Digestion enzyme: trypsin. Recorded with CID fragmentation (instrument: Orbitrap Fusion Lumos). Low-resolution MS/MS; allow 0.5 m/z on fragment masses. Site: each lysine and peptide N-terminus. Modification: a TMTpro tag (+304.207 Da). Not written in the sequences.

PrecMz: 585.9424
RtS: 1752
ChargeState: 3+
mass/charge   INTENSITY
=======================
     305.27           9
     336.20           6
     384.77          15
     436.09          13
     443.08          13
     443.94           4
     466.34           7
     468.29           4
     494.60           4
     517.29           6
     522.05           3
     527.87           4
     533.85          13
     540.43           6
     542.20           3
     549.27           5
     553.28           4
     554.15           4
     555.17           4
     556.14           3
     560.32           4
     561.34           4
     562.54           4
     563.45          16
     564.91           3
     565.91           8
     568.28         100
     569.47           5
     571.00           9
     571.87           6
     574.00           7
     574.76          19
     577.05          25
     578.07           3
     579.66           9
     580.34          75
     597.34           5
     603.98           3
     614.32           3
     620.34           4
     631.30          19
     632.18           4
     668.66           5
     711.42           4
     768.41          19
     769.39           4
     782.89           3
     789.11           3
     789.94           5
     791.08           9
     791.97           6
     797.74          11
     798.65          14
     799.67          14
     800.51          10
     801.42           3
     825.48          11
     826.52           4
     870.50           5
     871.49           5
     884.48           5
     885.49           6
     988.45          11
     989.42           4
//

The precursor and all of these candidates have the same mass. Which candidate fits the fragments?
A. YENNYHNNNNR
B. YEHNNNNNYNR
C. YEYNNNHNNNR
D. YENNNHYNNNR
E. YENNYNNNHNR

A
b and y ions matched to peaks: 14 for A, 5 for B, 9 for C, 9 for D and 11 for E.

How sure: 99%
Labelled peaks: 384.77 y6++, 466.34 y7++, 468.29 b1+, 517.29 y4+, 563.45 b6++, 597.34 b2+, 620.34 b7++, 631.30 y5+, 632.18 y5+ isotope, 711.42 b3+, 768.41 y6+, 769.39 y6+ isotope, 825.48 b4+, 826.52 b4+ isotope, 988.45 b5+, 989.42 b5+ isotope